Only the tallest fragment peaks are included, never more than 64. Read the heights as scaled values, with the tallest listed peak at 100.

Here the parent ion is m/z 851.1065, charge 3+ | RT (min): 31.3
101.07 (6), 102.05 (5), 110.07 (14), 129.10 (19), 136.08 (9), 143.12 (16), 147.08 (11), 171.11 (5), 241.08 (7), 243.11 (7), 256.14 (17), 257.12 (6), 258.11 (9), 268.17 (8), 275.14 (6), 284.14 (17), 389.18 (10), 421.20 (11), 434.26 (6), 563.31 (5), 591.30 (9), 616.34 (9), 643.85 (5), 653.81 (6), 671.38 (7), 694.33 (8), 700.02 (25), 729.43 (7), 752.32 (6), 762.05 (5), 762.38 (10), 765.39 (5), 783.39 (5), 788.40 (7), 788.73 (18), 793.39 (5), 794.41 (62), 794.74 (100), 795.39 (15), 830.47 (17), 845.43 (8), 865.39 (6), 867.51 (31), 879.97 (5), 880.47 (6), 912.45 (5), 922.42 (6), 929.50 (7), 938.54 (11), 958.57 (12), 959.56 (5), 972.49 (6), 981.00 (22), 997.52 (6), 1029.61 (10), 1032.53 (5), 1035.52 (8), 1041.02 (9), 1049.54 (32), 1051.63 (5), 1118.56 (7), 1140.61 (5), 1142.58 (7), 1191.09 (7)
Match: GLPWHCVELTEEQAKTLKVNQQ (0.99)
Modified residues: none | Elemental formula: C112H179N31O35S | Theoretical neutral mass: 2550.2901 Da | Precursor mass error: +3.0 ppm | Intensity explained: 67% | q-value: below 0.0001 | Protein: Saccharopine dehydrogenase (Amuc_0148, B2ULU8) | Residues: 388-409
Peak labels: 794.74 (y20 3+ iso1), 794.41 (y20 3+), 1049.54 (y18 2+), 981.00 (y17 2+), 830.47 (y7), 143.12 (a2), 110.07 (immonium H), 958.57 (y8), 147.08 (y1), 421.20 (int(PWH)), 1029.61 (y9), 389.18 (y3), 762.38 (y19 3+ iso1), 616.34 (y5), 258.11 (y2-NH3), 591.30 (b5), 1041.02 (y18-NH3 2+), 1035.52 (b9), 268.17 (b3), 845.43 (parent-NH3 3+), 1142.58 (y19 2+), 929.50 (y16 2+), 1191.09 (y20 2+), 729.43 (y6), 1118.56 (b10-H2O), 275.14 (y2), 880.47 (y15 2+ iso1), 972.49 (y17-NH3 2+), 101.07 (immonium Q), 922.42 (b8), 752.32 (int(PWHCVE)), 765.39 (a7), 102.05 (immonium E), 762.05 (y19 3+), 879.97 (y15 2+), 643.85 (y11 2+), 793.39 (b7), 563.31 (a5), 1032.53 (b18 2+), 171.11 (b2)

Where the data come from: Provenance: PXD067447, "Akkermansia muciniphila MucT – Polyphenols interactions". Sample source (organism): Akkermansia muciniphila ATCC BAA-835. Sample details: strain: MucT (ATCC BAA-835); material: cells; medium: basal medium; treatment: vehicle control; time: 12 h. The proteins underwent trypsin digestion. Acquired on Orbitrap Exploris 480 with HCD.